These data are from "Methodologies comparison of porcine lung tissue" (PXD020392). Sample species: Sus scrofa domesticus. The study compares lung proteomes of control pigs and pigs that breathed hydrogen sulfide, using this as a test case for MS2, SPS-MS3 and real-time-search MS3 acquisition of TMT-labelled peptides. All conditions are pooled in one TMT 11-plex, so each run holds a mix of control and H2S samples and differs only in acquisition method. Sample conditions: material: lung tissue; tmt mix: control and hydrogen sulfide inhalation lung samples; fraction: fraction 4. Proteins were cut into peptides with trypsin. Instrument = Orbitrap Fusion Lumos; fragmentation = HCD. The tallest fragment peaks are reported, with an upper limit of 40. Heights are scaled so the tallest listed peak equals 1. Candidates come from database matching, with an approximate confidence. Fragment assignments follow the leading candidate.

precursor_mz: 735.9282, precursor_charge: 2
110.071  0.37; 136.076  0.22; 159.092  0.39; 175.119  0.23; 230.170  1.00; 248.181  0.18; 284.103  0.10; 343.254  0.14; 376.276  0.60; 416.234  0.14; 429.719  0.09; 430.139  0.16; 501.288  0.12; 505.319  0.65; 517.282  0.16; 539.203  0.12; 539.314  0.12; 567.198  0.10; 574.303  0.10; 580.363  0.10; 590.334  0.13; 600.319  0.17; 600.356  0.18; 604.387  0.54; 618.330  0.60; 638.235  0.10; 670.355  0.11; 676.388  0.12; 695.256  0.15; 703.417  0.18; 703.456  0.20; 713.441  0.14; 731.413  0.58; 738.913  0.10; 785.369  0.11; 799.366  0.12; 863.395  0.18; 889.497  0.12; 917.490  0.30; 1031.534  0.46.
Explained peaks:
175.119: y1 +R
501.288: b3 +[+229.1629]-AAE
600.356: b4 +V
713.441: b5 +L
230.170: tag ion
Peptide call: [+229.1629]-AAEVLINQLDR
Match confidence: probable, 90%
Modified residues: a TMT 6/10/11-plex tag on the N-terminus
Molecular formula: C61[13C]4H112N17[15N]O20
Error: +0.9 ppm
Measured neutral mass: 1469.842 Da
Stretches of unproven order: A1-E3, I6-D10